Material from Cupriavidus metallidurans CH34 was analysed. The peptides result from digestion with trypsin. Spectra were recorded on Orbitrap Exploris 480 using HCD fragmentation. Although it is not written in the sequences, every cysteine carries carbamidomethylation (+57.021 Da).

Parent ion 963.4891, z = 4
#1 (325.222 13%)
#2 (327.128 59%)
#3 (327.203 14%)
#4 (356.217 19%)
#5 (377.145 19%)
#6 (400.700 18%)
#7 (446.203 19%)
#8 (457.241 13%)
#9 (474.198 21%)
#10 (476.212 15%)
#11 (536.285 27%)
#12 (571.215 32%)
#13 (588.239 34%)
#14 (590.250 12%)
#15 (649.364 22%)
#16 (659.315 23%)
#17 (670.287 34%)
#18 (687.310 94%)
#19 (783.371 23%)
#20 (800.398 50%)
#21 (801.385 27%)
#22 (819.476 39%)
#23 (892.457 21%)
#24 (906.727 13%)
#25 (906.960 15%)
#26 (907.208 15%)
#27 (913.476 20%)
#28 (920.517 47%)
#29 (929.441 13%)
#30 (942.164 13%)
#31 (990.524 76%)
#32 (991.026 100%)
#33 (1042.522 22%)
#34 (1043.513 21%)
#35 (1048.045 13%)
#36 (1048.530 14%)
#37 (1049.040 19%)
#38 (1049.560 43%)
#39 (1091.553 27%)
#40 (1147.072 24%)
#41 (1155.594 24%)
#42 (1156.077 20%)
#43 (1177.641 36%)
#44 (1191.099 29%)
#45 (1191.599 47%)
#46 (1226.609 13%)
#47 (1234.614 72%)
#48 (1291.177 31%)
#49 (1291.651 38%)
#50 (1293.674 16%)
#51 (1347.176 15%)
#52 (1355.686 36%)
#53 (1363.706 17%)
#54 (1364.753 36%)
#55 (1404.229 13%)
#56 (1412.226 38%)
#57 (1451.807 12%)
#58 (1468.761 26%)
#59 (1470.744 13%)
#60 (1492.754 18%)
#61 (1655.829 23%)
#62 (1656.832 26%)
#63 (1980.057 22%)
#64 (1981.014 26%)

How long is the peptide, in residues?
34 residues in total.

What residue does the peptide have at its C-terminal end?
Arginine (R).

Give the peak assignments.
y4	536.285
y5	649.364
y7	819.476
y8	920.517
y9	1049.560
y10	1177.641
y12	1363.706
y13	1492.754
y14	1655.829
y15++	892.457
y17	1980.057
y17++	990.524
y18++	1048.045
y19++	1091.553
y20++	1155.594
y21++	1191.099
y22++	1234.614
y23++	1291.177
y24++	1355.686
y25++	1412.226
y26++	1468.761
b13	1470.744
y20-NH3++	1147.072
y24-NH3++	1347.176
internal-PVK	325.222
internal-PND	327.128
internal-NVI	327.203
internal-IIE	356.217
internal-NDF	377.145
internal-PNDF	474.198
internal-DFNV	476.212
internal-PNDFN	588.239
internal-PNDFNV	687.310
y17++ isotope	991.026
y21++ isotope	1191.599
y14 isotope	1656.832

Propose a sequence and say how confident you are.
DLPNDFNVIIEISAQSDPVKYEADKETGLLFVDR
How sure: firm, 99%

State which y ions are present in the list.
y4, y5, y7, y8, y9, y10, y12, y13, y14, y15, y17, y18, y19, y20, y21, y22, y23, y24, y25 and y26.

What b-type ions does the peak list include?
b13.

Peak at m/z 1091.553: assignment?
The ion y19++ accounts for m/z 1091.553: the last 19 residues (SDPVKYEADKETGLLFVDR), charge 2+.

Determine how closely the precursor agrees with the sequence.
Against the calculated m/z of 963.4901, the error is -1.0 ppm.